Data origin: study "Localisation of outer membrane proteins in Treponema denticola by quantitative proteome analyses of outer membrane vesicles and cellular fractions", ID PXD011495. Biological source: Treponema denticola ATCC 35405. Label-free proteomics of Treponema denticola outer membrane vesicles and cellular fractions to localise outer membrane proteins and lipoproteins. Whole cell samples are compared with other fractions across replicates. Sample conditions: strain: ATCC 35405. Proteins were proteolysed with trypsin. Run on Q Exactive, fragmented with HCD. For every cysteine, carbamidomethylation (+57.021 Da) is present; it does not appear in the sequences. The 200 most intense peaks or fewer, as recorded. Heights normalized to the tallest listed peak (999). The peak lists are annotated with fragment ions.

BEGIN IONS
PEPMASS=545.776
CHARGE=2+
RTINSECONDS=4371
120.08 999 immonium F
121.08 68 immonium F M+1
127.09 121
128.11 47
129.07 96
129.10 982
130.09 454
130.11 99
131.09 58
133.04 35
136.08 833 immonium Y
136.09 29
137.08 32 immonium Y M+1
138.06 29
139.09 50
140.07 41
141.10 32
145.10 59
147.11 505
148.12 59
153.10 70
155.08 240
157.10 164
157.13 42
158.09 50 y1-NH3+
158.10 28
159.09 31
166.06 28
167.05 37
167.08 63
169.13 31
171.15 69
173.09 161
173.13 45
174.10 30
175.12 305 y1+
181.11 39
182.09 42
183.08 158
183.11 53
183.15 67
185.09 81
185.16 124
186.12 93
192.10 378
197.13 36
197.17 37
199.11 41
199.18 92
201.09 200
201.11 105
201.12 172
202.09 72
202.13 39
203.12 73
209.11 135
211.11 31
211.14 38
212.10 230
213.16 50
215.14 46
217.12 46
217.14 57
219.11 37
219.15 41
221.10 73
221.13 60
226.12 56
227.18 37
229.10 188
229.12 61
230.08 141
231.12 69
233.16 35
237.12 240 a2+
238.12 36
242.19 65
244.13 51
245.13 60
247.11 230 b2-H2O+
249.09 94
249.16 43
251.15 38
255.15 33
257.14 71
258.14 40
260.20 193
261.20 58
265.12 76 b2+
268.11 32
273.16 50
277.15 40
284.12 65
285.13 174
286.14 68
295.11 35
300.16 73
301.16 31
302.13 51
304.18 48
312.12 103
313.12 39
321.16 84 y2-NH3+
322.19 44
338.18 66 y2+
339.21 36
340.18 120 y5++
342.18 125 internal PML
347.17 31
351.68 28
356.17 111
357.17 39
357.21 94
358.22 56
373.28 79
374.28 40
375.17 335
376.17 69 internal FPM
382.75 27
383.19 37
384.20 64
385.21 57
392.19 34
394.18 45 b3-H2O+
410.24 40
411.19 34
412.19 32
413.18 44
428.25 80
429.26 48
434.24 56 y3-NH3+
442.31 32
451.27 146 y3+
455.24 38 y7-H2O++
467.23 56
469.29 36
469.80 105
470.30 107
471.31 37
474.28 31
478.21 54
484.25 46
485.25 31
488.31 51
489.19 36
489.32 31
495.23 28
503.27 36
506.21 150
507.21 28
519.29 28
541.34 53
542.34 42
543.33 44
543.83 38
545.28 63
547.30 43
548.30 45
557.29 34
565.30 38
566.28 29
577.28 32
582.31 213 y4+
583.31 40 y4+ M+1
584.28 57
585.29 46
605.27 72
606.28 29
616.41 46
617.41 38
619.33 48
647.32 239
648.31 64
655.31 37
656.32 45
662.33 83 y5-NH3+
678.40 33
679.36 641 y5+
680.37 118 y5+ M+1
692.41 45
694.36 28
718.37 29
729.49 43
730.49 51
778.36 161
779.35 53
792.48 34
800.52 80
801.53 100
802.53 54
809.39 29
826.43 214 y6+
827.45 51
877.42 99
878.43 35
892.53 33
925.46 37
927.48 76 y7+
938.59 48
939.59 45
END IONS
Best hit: YTFPMLYR
Match probability: 99%
Bonds covered: 7 of 7
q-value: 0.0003
Protein's organism: Treponema denticola
Observed mass: 1089.537 Da